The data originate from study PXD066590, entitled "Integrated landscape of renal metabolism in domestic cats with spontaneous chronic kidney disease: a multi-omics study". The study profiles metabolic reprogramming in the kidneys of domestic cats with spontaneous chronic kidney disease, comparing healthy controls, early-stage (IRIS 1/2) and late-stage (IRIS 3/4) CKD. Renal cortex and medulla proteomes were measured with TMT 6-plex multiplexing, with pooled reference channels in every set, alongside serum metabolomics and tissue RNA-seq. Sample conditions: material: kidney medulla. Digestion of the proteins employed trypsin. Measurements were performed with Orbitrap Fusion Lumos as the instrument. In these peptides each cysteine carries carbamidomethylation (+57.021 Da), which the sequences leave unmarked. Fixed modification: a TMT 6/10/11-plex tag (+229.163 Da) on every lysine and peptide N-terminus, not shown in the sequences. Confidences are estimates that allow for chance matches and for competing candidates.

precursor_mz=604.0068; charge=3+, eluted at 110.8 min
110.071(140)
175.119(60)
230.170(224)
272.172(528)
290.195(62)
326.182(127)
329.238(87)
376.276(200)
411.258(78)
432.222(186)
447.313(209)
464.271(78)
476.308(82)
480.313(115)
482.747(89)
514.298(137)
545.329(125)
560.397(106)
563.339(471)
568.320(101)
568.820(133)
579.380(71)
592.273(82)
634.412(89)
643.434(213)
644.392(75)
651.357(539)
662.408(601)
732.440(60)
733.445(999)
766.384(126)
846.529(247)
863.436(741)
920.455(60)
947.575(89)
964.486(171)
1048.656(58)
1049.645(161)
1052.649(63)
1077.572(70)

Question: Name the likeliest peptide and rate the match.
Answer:
- VFSVAITPDHLEPR (0.99)

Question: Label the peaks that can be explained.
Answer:
110.07: Imm-H
175.12: y1
230.17: tag ion
272.17: y2
326.18: y5++
329.24: b1
432.22: y7++
476.31: b2
482.75: y8++
514.30: y4
545.33: b3-H2O
563.34: b3
592.27: internal PDHLE
634.41: a4
644.39: b4-H2O
651.36: y5
662.41: b4
733.45: b5
766.38: y6
846.53: b6
863.44: y7
947.58: b7
964.49: y8
1077.57: y9

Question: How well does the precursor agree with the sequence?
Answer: Theoretical m/z = 604.0069, thus error = -0.1 ppm.

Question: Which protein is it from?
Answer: VWFA domain-containing protein (COL6A1, A0ABI8AFY4), residues 186 to 199.

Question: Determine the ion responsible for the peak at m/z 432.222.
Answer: The signal at m/z 432.222 is annotated y7++: the last 7 residues (PDHLEPR), charge 2+.